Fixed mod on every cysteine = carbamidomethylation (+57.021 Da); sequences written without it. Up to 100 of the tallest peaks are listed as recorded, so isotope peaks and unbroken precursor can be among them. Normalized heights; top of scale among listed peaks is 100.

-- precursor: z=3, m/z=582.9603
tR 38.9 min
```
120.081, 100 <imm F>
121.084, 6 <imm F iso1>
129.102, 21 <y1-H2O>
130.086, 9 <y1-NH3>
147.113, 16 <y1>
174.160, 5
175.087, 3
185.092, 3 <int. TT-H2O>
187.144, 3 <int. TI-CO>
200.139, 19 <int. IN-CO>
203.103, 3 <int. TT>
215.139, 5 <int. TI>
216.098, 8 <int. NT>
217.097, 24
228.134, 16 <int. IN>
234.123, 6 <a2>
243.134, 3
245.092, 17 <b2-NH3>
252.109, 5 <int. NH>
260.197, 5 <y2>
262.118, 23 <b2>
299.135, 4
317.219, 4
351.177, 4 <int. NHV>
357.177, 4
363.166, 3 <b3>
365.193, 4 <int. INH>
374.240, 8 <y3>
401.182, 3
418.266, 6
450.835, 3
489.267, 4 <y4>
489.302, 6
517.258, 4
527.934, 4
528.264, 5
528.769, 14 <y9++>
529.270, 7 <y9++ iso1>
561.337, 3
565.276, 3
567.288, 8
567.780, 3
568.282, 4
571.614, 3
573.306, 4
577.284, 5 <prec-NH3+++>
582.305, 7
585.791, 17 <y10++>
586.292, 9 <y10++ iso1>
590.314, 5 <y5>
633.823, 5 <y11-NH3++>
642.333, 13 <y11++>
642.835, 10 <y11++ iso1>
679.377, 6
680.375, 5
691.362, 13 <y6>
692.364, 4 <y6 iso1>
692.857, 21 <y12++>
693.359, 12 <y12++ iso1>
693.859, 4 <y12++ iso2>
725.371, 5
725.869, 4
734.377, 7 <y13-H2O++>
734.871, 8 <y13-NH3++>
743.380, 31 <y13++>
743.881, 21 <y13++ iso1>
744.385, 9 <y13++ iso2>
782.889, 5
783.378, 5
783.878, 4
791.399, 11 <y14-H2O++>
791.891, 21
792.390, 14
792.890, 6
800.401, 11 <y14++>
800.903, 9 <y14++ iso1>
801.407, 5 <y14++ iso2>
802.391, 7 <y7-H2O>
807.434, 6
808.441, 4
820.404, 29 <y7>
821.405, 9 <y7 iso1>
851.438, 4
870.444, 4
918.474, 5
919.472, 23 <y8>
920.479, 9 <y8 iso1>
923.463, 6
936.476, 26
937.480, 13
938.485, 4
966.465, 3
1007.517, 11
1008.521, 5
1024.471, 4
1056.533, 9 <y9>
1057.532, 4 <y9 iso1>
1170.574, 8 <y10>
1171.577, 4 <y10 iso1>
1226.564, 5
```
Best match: FNTTINHVETTN(deam)NIK - 95%
Calculated mass: 1745.8584 Da; Mass error: +0.4 ppm; Bond coverage: 14 of 14; Measured neutral mass: 1745.859 Da

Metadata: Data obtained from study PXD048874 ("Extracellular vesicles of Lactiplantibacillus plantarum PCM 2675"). Proteins carried in extracellular vesicles of the probiotic Lactiplantibacillus plantarum PCM 2675 were identified by shotgun proteomics. Vesicles were isolated from cells grown on MRS agar, and two biological replicates were analysed; there is no comparison group in this dataset. Sample details: organism: Lactiplantibacillus plantarum; strain: PCM 2675; material: extracellular vesicles; medium: MRS agar. For digestion, trypsin was used. Spectra from Q Exactive HF.